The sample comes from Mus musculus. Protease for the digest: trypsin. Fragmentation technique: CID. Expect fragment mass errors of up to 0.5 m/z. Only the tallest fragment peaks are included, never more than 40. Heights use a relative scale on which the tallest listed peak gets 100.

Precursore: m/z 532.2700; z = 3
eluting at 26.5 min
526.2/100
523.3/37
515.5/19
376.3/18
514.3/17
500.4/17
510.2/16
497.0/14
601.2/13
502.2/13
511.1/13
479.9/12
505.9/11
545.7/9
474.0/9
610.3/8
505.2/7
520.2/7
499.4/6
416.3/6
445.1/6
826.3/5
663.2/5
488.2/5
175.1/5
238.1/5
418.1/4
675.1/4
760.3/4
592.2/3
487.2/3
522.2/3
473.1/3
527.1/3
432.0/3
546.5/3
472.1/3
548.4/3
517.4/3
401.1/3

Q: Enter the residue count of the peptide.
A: Length: 11 residues.

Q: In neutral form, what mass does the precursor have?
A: Multiplying (m/z − 1.00728) by 3 gives a neutral mass of 1593.788 Da.

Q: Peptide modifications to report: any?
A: Yes. Modification(s): a TMT 6/10/11-plex tag on the N-terminus and a TMT 6/10/11-plex tag on K11.

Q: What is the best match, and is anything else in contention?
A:
1. (+229.16)-SDQAEEGGSEK(+229.16) (confidence 99%)

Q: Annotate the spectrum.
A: 526.2 [precursor-H2O^3], 376.3 [y1], 601.2 [b10-H2O^2], 502.2 [b8^2], 545.7 [b9^2], 474.0 [b7^2 or y7-H2O^2], 610.3 [b10^2], 488.2 [y2-NH3], 418.1 [y6^2], 760.3 [b5], 592.2 [y3]

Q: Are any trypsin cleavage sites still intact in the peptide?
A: The peptide contains none.